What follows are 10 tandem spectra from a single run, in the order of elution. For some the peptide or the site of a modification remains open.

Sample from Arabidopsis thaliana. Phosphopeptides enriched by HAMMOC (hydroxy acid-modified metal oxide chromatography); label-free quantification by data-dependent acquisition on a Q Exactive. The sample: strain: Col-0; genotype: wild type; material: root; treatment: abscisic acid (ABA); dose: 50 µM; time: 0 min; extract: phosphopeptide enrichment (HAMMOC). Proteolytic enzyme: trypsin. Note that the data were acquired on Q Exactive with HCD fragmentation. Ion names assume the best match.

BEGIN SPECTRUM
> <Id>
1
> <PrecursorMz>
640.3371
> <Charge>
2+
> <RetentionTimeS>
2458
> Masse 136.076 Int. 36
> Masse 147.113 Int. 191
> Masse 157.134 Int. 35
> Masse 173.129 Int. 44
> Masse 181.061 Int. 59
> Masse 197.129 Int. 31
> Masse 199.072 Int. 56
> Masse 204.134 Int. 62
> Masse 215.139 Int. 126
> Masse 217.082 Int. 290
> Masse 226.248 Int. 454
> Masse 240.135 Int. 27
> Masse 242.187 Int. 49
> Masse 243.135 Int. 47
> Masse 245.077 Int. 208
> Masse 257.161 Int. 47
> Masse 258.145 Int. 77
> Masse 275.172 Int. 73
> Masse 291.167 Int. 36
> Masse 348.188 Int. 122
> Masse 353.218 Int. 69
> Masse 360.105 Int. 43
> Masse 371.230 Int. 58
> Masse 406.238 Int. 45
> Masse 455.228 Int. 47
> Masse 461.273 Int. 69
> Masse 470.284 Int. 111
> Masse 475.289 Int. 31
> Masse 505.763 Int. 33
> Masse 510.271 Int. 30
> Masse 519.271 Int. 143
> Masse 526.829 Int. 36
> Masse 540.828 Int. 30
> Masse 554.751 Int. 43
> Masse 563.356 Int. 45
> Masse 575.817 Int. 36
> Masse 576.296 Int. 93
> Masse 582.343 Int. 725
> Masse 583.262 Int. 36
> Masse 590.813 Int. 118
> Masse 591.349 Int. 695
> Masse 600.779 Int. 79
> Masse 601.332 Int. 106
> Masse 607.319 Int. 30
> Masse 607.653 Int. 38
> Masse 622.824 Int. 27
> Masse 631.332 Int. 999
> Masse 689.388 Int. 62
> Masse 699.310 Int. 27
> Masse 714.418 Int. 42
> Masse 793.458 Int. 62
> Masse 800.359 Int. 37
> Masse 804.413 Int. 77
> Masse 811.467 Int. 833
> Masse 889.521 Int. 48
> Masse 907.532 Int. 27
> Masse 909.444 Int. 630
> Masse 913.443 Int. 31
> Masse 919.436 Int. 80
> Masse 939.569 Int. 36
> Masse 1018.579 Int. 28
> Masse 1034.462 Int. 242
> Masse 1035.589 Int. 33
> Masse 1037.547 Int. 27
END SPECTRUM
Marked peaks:
  147.113 y1
  275.172 y2
  475.289 y4
  699.310 y6
  909.444 y8
  455.228 y8++
  1037.547 y9
  519.271 y9++
  575.817 y10++
  243.135 b2
  371.230 b3
  257.161 y2-H2O
  258.145 y2-NH3
  601.332 y6-H3PO4
  714.418 y7-H3PO4
  811.467 y8-H3PO4
  406.238 y8-H3PO4++
  939.569 y9-H3PO4
  470.284 y9-H3PO4++
  510.271 y9-H2O++
  526.829 y10-H3PO4++
  353.218 b3-H2O
  563.356 b5-H2O
  907.532 b9-H3PO4
  1035.589 b10-H3PO4
  215.139 a2
  591.349 precursor-H3PO4++
  631.332 precursor-H2O++
  242.187 LK internal
ID: ELKPLGS[+79.9663]TVQK (95%)
Modifications: phosphorylation on S7 | Monoisotopic mass: 1278.6585 Da

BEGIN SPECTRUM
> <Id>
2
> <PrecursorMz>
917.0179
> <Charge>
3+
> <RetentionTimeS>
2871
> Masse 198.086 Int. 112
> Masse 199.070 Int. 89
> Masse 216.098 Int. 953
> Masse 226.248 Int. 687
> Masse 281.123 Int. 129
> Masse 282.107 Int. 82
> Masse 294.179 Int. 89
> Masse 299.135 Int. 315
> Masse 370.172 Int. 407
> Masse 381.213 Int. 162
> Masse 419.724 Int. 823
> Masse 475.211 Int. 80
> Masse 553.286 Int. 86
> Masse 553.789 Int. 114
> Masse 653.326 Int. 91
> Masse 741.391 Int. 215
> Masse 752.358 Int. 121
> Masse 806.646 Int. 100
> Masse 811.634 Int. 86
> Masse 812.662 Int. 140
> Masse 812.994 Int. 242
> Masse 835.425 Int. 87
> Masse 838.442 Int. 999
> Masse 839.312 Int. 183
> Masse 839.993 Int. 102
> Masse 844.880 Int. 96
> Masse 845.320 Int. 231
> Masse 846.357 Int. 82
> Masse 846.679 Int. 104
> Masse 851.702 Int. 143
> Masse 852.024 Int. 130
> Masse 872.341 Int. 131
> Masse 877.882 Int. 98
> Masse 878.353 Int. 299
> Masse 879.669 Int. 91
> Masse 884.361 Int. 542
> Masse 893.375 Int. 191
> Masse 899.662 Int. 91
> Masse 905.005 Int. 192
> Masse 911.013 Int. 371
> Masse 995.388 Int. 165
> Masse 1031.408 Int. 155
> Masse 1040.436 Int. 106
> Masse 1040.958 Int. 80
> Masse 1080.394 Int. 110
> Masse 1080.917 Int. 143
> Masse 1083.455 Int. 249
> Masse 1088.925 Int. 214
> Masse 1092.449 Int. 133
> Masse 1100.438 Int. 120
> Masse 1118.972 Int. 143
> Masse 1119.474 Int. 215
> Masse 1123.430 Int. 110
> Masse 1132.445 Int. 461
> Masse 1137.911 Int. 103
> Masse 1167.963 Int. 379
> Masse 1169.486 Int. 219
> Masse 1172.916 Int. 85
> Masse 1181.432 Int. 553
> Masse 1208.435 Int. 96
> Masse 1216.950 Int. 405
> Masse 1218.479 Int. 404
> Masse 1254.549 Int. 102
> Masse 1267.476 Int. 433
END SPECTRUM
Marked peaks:
  294.179 y2
  381.213 y3
  835.425 y9
  553.286 y11++
  653.326 y13++
  1080.394 y19++
  1137.911 y20++
  1181.432 y21++
  1216.950 y22++
  811.634 y22+++
  1267.476 y23++
  845.320 y23+++
  216.098 b2
  475.211 b5
  752.358 y15-H3PO4++
  893.375 y17-H3PO4++
  1031.408 y19-H3PO4++
  1088.925 y20-H3PO4++
  1132.445 y21-H3PO4++
  1172.916 y21-NH3++
  1167.963 y22-H3PO4++
  1208.435 y22-NH3++
  1218.479 y23-H3PO4++
  198.086 b2-H2O
  199.070 b2-NH3
  299.135 b3-H2O
  370.172 b4-H2O
  884.361 precursor-H3PO4+++
  911.013 precursor-H2O+++
  553.789 y11++ isotope
ID: NTTASDM[+15.9949]ES[+79.9663]DES[+79.9663]AENRGPGSGVSFK (95%)
Modifications: oxidation on M7, phosphorylation on S9 and phosphorylation on S12 | Monoisotopic mass: 2748.0259 Da

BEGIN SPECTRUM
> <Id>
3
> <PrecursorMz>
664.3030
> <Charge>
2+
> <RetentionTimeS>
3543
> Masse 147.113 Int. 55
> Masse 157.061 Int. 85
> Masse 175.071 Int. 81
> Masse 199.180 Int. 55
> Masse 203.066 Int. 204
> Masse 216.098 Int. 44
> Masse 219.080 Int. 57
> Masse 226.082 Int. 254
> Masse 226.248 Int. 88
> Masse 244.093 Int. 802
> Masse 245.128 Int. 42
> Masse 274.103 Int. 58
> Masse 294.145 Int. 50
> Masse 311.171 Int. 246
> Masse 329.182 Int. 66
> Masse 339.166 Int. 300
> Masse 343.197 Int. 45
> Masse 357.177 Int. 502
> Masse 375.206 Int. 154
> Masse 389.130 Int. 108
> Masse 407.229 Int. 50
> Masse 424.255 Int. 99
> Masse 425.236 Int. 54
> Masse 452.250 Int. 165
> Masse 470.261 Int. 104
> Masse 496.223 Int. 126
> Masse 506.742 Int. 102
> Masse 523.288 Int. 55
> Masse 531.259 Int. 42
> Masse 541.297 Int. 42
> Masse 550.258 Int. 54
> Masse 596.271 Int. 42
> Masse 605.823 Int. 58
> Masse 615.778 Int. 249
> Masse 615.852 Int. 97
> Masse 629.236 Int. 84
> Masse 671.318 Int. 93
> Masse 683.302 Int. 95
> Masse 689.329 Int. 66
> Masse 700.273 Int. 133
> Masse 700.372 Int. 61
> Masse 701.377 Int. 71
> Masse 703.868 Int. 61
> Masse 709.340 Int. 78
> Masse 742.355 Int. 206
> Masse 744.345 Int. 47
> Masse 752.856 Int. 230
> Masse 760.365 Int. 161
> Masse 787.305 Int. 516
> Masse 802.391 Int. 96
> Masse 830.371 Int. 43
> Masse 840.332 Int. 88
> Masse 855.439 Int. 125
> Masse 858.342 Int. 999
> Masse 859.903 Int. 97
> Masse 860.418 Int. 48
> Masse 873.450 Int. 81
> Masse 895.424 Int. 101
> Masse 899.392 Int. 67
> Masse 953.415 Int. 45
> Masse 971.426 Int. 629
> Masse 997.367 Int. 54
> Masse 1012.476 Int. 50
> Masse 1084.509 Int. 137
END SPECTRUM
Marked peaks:
  147.113 y1
  375.206 y3
  629.236 y5
  700.273 y6
  787.305 y7
  858.342 y8
  971.426 y9
  1084.509 y10
  244.093 b2
  357.177 b3
  470.261 b4
  541.297 b5
  531.259 y5-H3PO4
  689.329 y7-H3PO4
  760.365 y8-H3PO4
  840.332 y8-H2O
  873.450 y9-H3PO4
  226.082 b2-H2O
  339.166 b3-H2O
  452.250 b4-H2O
  523.288 b5-H2O
  216.098 a2
  329.182 a3
  343.197 IASA internal
ID: ENIIASASS[+79.9663]PMK (80%); alternatively ENIIASAS[+79.9663]SPMK (20%)

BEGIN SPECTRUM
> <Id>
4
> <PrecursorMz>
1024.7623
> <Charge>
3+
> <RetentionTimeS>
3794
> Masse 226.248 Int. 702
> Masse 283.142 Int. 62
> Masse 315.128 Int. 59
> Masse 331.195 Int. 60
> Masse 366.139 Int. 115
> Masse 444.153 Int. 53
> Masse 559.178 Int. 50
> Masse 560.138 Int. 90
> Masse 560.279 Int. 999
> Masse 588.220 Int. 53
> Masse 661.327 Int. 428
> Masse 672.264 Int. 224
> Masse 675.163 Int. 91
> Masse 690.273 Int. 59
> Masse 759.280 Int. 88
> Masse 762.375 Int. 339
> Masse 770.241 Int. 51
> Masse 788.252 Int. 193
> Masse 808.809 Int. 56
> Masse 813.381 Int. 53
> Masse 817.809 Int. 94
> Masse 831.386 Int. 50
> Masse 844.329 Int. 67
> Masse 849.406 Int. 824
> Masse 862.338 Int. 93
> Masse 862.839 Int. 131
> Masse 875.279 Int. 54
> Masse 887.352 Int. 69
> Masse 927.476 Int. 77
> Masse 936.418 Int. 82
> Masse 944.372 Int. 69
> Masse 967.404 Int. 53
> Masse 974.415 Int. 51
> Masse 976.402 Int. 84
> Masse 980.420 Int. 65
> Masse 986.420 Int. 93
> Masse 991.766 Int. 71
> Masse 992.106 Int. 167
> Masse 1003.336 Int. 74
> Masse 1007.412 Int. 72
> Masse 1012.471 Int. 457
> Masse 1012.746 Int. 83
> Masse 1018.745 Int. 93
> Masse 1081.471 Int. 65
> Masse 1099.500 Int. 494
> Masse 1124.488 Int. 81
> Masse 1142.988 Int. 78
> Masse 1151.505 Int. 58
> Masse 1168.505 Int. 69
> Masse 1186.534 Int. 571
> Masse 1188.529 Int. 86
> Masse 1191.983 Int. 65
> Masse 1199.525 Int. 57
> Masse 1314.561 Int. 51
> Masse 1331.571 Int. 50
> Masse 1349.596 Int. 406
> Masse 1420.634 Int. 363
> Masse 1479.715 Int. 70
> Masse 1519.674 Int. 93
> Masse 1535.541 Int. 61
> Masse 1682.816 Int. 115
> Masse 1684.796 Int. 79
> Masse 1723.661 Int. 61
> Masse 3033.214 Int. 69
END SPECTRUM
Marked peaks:
  560.279 y5
  661.327 y6
  762.375 y7
  849.406 y8
  1012.471 y9
  1099.500 y10
  1186.534 y11
  1349.596 y12
  1420.634 y13
  560.138 b5
  675.163 b6
  788.252 b7
  875.279 b8
  1003.336 b9
  1723.661 b17
  831.386 y8-H2O
  1331.571 y12-H2O
  315.128 b4-H3PO4
  690.273 b7-H3PO4
  770.241 b7-H2O
  1535.541 b15-H2O
  992.106 precursor-H3PO4+++
  1018.745 precursor-H2O+++
ID: SSS[+79.9663]AM[+15.9949]DLSQTTSSSSVAYSSYSTTPNSSR (40%); alternatively SS[+79.9663]SAM[+15.9949]DLSQTTSSSSVAYSSYSTTPNSSR (40%); alternatively S[+79.9663]SSAM[+15.9949]DLSQTTSSSSVAYSSYSTTPNSSR (15%)

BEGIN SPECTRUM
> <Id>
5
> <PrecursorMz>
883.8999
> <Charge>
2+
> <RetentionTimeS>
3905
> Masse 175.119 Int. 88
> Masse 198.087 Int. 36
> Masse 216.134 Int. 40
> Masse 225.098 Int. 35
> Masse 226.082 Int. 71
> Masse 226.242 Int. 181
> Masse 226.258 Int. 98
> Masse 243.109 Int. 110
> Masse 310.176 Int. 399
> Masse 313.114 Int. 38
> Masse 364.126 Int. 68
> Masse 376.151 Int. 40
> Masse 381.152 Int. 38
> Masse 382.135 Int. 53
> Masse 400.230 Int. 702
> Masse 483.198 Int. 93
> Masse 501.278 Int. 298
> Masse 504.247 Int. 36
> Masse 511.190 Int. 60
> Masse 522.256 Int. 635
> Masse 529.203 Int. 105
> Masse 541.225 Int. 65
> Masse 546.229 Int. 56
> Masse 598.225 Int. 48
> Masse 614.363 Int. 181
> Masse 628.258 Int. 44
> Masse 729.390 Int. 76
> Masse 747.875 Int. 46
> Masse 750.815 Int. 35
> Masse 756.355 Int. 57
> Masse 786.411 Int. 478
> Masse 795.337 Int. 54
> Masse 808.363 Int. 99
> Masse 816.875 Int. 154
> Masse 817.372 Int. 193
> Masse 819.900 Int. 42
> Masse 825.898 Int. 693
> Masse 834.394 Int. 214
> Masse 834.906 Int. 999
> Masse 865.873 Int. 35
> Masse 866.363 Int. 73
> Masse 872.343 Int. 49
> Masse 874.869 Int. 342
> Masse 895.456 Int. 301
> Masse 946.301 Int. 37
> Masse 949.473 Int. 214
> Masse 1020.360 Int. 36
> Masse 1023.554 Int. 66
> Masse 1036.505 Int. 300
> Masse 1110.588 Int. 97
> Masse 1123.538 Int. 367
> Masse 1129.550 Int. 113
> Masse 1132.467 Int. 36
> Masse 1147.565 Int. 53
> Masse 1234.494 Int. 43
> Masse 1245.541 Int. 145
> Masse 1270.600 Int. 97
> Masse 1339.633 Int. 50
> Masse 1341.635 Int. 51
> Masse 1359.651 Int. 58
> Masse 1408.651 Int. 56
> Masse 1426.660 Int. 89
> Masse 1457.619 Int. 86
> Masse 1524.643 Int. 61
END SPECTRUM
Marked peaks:
  310.176 y2
  522.256 y4
  895.456 y7
  1023.554 y8
  1110.588 y9
  872.343 b8
  1132.467 b10
  1245.541 b11
  1457.619 b13
  504.247 y4-H2O
  747.875 y13-H2O++
  1147.565 b11-H3PO4
  1359.651 b13-H3PO4
  834.906 precursor-H3PO4++
  376.151 PDY internal
ID: S[+79.9663]SSSDLSKPYIPDYK (40%); alternatively SSSS[+79.9663]DLSKPYIPDYK (40%); alternatively SSS[+79.9663]SDLSKPYIPDYK (10%)

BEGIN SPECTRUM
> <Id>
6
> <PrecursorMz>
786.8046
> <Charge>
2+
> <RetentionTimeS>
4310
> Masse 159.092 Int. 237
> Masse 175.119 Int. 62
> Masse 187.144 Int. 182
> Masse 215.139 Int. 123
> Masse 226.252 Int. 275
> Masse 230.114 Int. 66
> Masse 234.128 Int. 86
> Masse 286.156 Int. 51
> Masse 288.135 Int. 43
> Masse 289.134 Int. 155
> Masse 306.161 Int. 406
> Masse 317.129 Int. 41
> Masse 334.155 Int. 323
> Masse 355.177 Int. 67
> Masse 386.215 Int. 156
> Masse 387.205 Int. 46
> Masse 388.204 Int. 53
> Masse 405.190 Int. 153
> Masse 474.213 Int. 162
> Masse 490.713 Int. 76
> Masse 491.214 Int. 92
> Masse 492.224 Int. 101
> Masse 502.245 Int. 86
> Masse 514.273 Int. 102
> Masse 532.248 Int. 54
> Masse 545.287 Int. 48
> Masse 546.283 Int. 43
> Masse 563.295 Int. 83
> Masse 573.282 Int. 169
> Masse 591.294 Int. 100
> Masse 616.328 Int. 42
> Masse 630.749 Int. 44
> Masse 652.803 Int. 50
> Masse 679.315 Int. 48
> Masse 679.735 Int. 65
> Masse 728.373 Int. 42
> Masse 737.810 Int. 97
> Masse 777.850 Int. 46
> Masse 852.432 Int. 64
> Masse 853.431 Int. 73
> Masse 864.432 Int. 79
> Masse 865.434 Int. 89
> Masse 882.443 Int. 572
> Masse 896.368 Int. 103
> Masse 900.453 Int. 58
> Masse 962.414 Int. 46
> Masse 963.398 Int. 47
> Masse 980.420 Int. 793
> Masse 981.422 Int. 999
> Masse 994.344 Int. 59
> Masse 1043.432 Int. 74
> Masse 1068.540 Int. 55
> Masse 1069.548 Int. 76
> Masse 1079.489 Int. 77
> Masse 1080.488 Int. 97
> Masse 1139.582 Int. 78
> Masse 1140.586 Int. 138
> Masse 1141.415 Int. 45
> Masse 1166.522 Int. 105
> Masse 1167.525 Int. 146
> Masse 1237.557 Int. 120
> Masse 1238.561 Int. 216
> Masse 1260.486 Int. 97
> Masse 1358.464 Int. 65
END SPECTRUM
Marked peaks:
  175.119 y1
  994.344 y9
  1141.415 y10
  1358.464 y12
  679.735 y12++
  215.139 b2
  532.248 y6-H3PO4
  679.315 y7-H3PO4
  896.368 y9-H3PO4
  1043.432 y10-H3PO4
  1260.486 y12-H3PO4
  630.749 y12-H3PO4++
  187.144 a2
  737.810 precursor-H3PO4++
ID: TIGC[+57.0215]FGC[+57.0215]FGS[+79.9663]SGSR (40%); alternatively TIGC[+57.0215]FGC[+57.0215]FGSS[+79.9663]GSR (25%); alternatively TIGC[+57.0215]FGC[+57.0215]FGSSGS[+79.9663]R (25%)

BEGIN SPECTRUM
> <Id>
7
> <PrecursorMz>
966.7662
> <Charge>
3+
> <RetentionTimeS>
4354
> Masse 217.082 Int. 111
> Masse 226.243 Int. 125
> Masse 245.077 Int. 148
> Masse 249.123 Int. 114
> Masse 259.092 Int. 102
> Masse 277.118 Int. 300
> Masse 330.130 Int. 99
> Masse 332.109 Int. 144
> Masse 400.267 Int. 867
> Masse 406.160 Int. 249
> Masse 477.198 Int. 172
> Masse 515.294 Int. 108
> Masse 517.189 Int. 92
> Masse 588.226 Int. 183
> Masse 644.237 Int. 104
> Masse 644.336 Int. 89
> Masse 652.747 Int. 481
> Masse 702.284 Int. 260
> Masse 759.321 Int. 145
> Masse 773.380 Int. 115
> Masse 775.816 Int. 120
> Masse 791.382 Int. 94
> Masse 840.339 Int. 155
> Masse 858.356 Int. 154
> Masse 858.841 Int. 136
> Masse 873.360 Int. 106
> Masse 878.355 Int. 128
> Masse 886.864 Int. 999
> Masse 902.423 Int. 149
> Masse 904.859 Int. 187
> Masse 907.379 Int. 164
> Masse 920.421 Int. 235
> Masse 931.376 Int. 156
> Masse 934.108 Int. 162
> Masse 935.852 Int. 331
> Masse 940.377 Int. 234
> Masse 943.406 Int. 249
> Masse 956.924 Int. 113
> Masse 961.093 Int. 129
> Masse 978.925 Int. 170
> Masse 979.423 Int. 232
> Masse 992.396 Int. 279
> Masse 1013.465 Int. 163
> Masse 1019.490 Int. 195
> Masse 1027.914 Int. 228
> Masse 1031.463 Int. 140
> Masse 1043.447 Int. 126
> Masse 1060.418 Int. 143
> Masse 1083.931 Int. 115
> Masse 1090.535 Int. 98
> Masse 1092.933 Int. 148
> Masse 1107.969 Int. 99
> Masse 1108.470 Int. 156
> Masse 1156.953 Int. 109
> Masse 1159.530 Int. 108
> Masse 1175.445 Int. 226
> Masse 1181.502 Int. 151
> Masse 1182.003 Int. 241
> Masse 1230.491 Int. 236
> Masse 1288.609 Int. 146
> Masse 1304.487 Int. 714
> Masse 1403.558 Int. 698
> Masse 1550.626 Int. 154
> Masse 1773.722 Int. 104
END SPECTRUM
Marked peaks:
  791.382 y7
  920.421 y8
  1019.490 y9
  1090.535 y10
  956.924 y17++
  1013.465 y18++
  217.082 b2
  332.109 b3
  517.189 b5
  873.360 b8
  934.108 precursor-H3PO4+++
  961.093 precursor-NH3+++
ID: TDDGQEQVLVKDDS[+79.9663]PTAVEEASVEEK (90%)
Modifications: phosphorylation on S14 | Monoisotopic mass: 2897.2703 Da

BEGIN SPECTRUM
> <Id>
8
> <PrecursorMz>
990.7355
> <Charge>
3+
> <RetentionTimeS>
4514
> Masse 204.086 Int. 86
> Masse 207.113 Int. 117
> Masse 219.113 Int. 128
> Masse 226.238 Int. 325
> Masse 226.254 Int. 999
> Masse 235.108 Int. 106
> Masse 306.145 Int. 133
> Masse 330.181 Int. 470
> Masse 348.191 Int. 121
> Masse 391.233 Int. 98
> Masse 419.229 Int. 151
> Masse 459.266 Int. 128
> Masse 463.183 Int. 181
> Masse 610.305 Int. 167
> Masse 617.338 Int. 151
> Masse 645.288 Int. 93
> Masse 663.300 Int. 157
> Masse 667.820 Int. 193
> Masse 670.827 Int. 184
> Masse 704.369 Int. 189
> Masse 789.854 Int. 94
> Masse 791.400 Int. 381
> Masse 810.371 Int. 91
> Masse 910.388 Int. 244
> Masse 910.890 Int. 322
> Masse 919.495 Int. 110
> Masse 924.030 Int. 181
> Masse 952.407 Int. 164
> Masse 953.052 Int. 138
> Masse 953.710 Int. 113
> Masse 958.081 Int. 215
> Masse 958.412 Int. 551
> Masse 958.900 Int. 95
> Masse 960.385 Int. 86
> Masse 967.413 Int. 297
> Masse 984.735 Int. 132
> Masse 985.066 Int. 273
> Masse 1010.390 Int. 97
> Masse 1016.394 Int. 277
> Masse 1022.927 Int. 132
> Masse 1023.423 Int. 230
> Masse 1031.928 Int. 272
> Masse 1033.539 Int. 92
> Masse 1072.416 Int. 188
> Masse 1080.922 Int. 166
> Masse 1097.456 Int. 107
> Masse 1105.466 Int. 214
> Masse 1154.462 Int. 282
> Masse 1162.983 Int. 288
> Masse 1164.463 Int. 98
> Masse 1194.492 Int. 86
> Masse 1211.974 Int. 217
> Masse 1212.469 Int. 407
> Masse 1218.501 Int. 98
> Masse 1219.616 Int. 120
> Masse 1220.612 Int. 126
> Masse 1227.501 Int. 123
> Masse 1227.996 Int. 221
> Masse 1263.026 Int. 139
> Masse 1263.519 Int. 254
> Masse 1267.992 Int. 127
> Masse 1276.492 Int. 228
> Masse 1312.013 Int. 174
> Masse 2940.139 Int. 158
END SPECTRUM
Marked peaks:
  459.266 y4
  617.338 y6
  704.369 y7
  791.400 y8
  919.495 y9
  1033.539 y10
  1219.616 y12
  610.305 y12++
  667.820 y13++
  789.854 y15++
  1016.394 y19++
  1080.922 y20++
  1154.462 y21++
  1211.974 y22++
  1276.492 y23++
  1312.013 y24++
  924.030 y25+++
  348.191 b3
  419.229 b4
  663.300 b6
  810.371 b7
  910.388 y18-H3PO4++
  967.413 y19-H3PO4++
  1031.928 y20-H3PO4++
  1072.416 y20-NH3++
  1105.466 y21-H3PO4++
  1162.983 y22-H3PO4++
  1227.501 y23-H3PO4++
  1267.992 y23-NH3++
  1263.026 y24-H3PO4++
  330.181 b3-H2O
  645.288 b6-H2O
  391.233 a4
  958.081 precursor-H3PO4+++
  984.735 precursor-H2O+++
  985.066 precursor-NH3+++
  207.113 SF-CO internal
  219.113 FA internal
  235.108 SF internal
  306.145 SFA internal
  463.183 FAED internal
  910.890 y18-H3PO4++ isotope
  958.412 precursor-H3PO4+++ isotope
  1212.469 y22++ isotope
  1220.612 y12 isotope
  1227.996 y23-H3PO4++ isotope
  1263.519 y24-H3PO4++ isotope
ID: LSFAEDFENGS[+79.9663]DEDDGENKSSGTGNLR (99%)
Modifications: phosphorylation on S11 | Monoisotopic mass: 2969.1836 Da | Protein match: Protein XAP5 CIRCADIAN TIMEKEEPER (XCT, Q8H110) | Location: 122-148 | Protein's organism: Arabidopsis thaliana

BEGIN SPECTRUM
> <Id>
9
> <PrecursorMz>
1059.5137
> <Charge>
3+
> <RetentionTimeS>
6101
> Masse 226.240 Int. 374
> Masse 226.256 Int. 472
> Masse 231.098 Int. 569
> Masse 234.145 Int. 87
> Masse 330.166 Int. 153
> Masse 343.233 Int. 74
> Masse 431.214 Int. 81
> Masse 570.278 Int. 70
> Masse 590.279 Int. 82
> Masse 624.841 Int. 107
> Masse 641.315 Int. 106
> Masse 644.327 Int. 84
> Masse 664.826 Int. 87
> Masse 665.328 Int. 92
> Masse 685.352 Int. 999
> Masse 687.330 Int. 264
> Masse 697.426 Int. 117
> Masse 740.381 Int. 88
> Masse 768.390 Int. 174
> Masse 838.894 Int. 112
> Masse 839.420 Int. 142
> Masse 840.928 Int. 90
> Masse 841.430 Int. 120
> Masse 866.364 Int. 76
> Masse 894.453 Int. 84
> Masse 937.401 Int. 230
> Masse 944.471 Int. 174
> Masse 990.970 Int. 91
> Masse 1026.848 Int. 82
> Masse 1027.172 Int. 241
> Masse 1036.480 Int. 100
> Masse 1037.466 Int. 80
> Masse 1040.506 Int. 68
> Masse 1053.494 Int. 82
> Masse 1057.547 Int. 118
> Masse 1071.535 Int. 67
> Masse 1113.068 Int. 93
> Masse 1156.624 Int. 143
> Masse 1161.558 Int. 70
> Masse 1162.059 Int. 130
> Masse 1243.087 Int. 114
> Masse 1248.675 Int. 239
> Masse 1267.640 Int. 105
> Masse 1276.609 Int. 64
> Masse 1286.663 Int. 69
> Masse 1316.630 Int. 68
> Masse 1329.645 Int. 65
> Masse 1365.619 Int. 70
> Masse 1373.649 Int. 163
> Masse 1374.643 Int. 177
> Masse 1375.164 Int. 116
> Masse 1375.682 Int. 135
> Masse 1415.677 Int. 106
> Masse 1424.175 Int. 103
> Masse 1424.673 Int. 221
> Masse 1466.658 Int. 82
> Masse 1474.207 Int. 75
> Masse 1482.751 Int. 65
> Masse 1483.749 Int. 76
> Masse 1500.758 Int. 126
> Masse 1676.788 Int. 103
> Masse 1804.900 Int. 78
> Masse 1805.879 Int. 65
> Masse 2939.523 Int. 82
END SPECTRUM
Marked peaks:
  234.145 y2
  685.352 y7
  866.364 y8
  937.401 y9
  1036.480 y10
  1365.619 y13
  1466.658 y14
  1676.788 y16
  838.894 y16++
  644.327 b7
  944.471 b11
  1057.547 b12
  1156.624 b13
  1500.758 b17
  768.390 y8-H3PO4
  839.420 y9-H3PO4
  1267.640 b14-H2O
  1482.751 b17-H2O
  1026.848 precursor-H3PO4+++
  1053.494 precursor-H2O+++
  570.278 PITEE internal
  641.315 PITEEA internal
  1483.749 b17-H2O isotope
ID: ISGVSAEGSGVIVEGSAPITEEAVAT[+79.9663]PPAADSK (90%)
Modifications: phosphorylation on T26 | Monoisotopic mass: 3175.5173 Da

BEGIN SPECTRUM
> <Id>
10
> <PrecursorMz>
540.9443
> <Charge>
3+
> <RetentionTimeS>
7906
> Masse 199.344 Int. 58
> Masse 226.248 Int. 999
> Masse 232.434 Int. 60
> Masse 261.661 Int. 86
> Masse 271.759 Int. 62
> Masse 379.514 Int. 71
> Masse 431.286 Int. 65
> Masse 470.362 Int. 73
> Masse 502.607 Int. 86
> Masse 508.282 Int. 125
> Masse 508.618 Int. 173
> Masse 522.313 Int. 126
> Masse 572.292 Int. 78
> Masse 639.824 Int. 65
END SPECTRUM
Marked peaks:
  522.313 y4
  261.661 y4++
  431.286 y7++
  572.292 y9++
  508.282 precursor-H3PO4+++
  508.618 precursor-H3PO4+++ isotope
ID: KDSFS[+79.9663]DLLLHLPR (50%); alternatively KDS[+79.9663]FSDLLLHLPR (40%)